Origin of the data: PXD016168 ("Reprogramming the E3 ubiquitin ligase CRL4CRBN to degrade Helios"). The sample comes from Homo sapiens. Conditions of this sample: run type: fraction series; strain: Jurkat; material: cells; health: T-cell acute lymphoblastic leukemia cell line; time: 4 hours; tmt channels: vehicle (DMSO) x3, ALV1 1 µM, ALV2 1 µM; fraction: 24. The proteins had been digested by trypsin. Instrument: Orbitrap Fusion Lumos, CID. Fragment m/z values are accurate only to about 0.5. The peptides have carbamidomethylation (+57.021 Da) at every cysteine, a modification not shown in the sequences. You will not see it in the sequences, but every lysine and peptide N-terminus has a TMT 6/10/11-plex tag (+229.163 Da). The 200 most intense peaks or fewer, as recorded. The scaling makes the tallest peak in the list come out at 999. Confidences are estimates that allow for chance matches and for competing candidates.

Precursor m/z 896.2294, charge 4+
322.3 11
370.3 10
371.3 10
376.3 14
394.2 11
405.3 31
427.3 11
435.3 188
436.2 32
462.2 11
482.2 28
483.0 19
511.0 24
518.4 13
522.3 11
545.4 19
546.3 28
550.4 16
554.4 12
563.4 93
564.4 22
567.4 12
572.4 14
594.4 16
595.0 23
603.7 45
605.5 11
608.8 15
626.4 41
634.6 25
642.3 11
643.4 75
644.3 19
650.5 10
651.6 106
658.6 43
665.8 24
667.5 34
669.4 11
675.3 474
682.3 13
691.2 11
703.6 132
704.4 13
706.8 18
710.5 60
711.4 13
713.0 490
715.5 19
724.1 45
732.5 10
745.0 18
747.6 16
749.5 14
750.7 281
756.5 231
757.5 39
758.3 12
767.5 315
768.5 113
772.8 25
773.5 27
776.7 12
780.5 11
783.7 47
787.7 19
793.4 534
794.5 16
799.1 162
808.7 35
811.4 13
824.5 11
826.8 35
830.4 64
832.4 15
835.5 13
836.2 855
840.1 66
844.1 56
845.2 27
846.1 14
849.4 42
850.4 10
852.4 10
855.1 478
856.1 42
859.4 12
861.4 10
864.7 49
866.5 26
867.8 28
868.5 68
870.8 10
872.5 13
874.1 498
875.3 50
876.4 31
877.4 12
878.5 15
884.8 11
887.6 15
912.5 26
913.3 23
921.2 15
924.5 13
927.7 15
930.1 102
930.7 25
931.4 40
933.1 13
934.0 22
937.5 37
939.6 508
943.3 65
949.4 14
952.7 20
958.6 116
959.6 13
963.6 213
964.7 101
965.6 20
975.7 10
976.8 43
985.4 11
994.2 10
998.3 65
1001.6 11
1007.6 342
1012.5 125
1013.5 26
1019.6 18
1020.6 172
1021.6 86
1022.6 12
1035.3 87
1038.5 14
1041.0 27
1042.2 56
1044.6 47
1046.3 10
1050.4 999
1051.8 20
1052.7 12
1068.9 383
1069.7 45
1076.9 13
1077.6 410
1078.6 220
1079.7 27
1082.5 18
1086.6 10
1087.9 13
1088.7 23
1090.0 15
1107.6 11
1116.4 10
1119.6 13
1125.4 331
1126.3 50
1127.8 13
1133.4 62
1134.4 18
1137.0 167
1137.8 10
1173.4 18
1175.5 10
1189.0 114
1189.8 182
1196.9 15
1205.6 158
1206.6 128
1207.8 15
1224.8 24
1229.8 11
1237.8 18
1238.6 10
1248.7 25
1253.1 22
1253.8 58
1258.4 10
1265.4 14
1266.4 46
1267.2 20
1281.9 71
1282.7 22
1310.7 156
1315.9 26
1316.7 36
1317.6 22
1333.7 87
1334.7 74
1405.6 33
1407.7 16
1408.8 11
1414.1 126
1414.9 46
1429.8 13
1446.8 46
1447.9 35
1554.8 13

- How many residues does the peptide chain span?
  32 residues.

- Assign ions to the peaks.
  435.3 → y3 +PYR
563.4 → y4 +Q
710.5 → y5 +F
767.5 → y6 +G
866.5 → y7 +V
963.6 → y8 +P
1020.6 → y9 +G
1077.6 → y10 +G
1205.6 → y11 +Q
1333.7 → y12 +Q
1446.8 → y13 +L
1414.1 → y27(2+)
643.4 → b4
756.5 → b5 +I
1051.8 → b8 +PVV
912.5 → b16(2+)
651.6 → b17(3+) +Q
1012.5 → b18(2+) +A
675.3 → b18(3+)
1068.9 → b19(2+) +I
713.0 → b19(3+)
1125.4 → b20(2+) +L
750.7 → b20(3+)
1189.0 → b21(2+) +Q
793.4 → b21(3+)
836.2 → b22(3+) +Q
1281.9 → b23(2+) +G
855.1 → b23(3+)
1310.7 → b24(2+) +G
874.1 → b24(3+)
939.6 → b26(3+) +PV
958.6 → b27(3+) +G
1007.6 → b28(3+) +F
1050.4 → b29(3+) +Q
1137.0 → b31(3+) +PY
546.3 → y4-17
849.4 → y7-17
1316.7 → y12-17
436.2 → y3 M+1
564.4 → y4 M+1
644.3 → b4 M+1
711.4 → y5 M+1
757.5 → b5 M+1
768.5 → y6 M+1
850.4 → y7-17 M+1
964.7 → y8 M+1
1021.6 → y9 M+1
1052.7 → b8 M+1
1078.6 → y10 M+1
1206.6 → y11 M+1
1317.6 → y12-17 M+1
1334.7 → y12 M+1
1447.9 → y13 M+1

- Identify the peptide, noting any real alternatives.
  #1 NNNAIPVVGEGLHAAHQAILQQGGPVGFQPYR	99%

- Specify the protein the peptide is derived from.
  E3 ubiquitin-protein ligase MARCHF6 (MARCHF6, O60337), residues 593 to 624.